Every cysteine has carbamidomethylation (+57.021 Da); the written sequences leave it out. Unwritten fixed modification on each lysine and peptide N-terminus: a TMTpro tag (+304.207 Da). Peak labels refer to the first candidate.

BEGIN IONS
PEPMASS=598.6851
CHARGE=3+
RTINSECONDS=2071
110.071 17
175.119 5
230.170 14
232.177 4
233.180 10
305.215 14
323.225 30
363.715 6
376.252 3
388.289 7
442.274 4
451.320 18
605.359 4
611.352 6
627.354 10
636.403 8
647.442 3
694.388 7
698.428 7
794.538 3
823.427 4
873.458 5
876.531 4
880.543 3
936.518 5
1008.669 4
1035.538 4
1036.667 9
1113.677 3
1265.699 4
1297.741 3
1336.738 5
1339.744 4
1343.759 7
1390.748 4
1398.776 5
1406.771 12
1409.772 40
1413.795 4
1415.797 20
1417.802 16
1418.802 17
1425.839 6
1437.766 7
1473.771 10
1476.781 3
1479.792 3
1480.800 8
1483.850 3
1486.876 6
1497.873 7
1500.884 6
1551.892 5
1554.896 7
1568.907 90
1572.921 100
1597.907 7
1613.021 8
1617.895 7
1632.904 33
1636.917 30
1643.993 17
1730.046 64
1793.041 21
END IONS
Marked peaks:
  451.32 y1+ +K
  611.35 y2+ +C
  794.54 b2+ +GK
  1036.67 b4+ +LE
  694.39 y3-CH4SO+
  823.43 y4-CH4SO+
  936.52 y5-CH4SO+
  1415.80 y6-NH3+
  1008.67 a4+
  305.22 cleaved tag
Peptide: GKLEM[Oxidation]CK, 90%
Mods: oxidation on M5 | Elemental formula: C59[13C]21H139N13[15N]6O21S2 | Organism: Rattus norvegicus

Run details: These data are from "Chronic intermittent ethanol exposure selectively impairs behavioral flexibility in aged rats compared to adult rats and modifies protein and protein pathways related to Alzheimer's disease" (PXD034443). Sample origin: Rattus norvegicus. The sample: material: hippocampus; time: aged (70 weeks old at start); tmt mix: ethanol gavage and water gavage rats; fraction: 12. Peptides were generated by digestion with trypsin. The data come from Q Exactive HF.